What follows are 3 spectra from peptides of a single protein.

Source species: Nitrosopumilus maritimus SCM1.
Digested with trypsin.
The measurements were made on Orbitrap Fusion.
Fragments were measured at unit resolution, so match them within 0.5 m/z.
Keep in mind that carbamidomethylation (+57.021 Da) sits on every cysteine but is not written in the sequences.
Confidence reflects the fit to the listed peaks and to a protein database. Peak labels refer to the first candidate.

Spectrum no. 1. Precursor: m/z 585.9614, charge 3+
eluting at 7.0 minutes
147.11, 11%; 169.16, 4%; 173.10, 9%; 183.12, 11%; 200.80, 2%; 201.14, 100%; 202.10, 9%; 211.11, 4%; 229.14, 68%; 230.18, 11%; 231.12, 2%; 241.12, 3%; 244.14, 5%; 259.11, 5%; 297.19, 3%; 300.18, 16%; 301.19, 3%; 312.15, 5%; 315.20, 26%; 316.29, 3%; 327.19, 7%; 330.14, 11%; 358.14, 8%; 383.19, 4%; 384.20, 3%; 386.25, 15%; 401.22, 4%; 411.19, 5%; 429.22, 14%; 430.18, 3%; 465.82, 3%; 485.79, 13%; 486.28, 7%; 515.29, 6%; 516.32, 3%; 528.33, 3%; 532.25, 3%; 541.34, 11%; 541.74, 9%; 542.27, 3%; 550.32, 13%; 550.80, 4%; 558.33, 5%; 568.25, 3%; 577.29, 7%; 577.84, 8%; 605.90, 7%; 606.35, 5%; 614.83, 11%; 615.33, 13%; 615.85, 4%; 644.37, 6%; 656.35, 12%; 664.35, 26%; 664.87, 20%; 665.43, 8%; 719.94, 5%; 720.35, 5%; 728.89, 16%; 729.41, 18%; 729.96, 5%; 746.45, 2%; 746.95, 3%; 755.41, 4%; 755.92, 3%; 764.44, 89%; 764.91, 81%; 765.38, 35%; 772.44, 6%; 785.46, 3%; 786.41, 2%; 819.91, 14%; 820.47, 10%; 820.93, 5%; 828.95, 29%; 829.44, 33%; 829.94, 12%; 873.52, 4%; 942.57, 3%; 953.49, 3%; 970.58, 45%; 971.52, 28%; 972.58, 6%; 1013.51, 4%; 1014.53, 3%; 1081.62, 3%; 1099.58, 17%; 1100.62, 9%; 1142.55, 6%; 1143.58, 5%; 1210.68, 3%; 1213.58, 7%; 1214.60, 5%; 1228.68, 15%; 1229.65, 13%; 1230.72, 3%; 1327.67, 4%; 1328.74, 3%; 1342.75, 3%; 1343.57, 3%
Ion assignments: y1 147.11; a2 201.14; b2-H2O 211.11; b2 229.14; y3-H2O 297.19; b3 300.18; y3 315.20; y4 386.25; b4-H2O 411.19; b4 429.22; b4 13C 430.18; y9++ 485.79; y5 515.29; b5 528.33; y10-H2O++ 541.34; y10++ 550.32; y11++ 614.83; y6 644.37; y12++ 664.35; y13++ 728.89; y14++ 764.44; y7 772.44; y15-H2O++ 819.91; y15++ 828.95; y8 873.52; y9-NH3 953.49; y9 970.58; y9 13C 971.52; y10-H2O 1081.62; y10 1099.58; y10 13C 1100.62; y11 1228.68; y11 13C 1229.65; y12 1327.67; y12 13C 1328.74
Proposed sequence: VEAEVEEPTKEEAPAK
How sure: confident

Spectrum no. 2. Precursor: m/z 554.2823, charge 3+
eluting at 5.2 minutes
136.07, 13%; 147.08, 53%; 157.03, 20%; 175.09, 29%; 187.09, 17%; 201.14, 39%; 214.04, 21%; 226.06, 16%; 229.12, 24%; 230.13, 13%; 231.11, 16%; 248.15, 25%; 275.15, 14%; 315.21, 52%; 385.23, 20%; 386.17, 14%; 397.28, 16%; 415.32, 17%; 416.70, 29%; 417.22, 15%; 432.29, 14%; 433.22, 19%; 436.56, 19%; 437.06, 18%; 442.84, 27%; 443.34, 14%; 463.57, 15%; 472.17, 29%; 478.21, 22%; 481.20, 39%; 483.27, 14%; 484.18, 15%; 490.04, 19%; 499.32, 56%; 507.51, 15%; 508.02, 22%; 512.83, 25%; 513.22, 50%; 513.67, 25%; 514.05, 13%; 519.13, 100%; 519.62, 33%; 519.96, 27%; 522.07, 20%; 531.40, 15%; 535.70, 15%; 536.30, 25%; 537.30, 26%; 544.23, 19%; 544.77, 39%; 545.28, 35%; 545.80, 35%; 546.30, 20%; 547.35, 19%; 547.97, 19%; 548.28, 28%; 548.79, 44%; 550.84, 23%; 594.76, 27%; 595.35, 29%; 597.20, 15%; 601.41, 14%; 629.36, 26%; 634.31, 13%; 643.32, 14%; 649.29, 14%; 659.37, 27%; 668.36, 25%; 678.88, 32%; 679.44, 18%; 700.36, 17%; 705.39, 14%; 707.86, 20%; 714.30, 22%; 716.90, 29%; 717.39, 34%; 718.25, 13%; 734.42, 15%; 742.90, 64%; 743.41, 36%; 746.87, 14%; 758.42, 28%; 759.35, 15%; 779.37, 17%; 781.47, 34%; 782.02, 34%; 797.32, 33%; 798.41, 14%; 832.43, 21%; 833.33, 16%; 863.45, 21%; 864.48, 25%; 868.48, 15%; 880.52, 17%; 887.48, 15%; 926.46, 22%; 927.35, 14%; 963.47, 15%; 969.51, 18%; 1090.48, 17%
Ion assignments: y1 147.08; a2 201.14; b2 229.12; y2 248.15; b7++ 415.32; y7++ 416.70; y8++ 481.20; y10++ 595.35; y5 634.31; y11++ 659.37; b6 700.36; y12++ 716.90; y13++ 781.47; y7 832.43; b8 926.46; b8 13C 927.35; y9 1090.48
Proposed sequence: VEDKVEEPTKEETK
How sure: confident

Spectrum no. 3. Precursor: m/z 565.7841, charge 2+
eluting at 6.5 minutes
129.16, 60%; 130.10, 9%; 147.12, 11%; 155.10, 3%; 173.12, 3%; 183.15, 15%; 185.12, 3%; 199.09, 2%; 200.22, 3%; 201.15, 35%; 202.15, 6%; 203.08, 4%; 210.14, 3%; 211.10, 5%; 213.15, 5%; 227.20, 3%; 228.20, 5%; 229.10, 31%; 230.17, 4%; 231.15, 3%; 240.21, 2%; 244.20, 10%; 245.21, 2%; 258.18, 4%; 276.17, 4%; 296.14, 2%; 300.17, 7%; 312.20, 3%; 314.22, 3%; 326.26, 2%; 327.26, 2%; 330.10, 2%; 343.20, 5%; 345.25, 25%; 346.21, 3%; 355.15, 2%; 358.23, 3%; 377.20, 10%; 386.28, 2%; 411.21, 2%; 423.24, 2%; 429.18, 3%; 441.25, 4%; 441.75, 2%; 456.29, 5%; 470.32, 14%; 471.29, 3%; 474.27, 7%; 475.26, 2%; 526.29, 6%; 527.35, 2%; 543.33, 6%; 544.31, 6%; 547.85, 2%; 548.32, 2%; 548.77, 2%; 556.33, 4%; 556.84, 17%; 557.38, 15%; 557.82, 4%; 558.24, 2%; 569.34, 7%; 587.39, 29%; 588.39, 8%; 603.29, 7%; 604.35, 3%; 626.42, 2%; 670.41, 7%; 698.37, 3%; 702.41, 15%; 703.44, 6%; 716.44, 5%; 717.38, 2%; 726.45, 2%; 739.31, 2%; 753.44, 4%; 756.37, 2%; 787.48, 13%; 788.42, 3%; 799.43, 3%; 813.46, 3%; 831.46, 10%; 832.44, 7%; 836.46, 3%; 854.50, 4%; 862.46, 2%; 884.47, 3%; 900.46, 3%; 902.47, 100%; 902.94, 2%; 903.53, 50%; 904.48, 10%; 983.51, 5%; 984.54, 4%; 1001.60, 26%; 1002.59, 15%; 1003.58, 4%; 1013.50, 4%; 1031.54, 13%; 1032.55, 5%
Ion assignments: y1-H2O 129.16; y1 147.12; a2 201.15; b2-H2O 211.10; b2 229.10; b3 300.17; y3-H2O 327.26; y3 345.25; b4-H2O 411.21; b4 429.18; y4-H2O 456.29; y4 474.27; y4 13C 475.26; precursor-H2O++ 556.84; y5 603.29; y5 13C 604.35; y6 702.41; y6 13C 703.44; y7-H2O 813.46; y7 831.46; y7 13C 832.44; y8-H2O 884.47; y8 902.47; y9-H2O 1013.50; y9 1031.54; y9 13C 1032.55
Proposed sequence: VEAEVEEPTK
How sure: confident

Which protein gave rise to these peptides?
Large ribosomal subunit protein eL31 (rpl31e, A9A1I0).

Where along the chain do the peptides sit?
VEDKVEEPTKEETK (101-114), VEAEVEEPTK (128-137), VEAEVEEPTKEEAPAK (128-143).

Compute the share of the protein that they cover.
The peptides include 30 of the 187 residues of the protein (16%).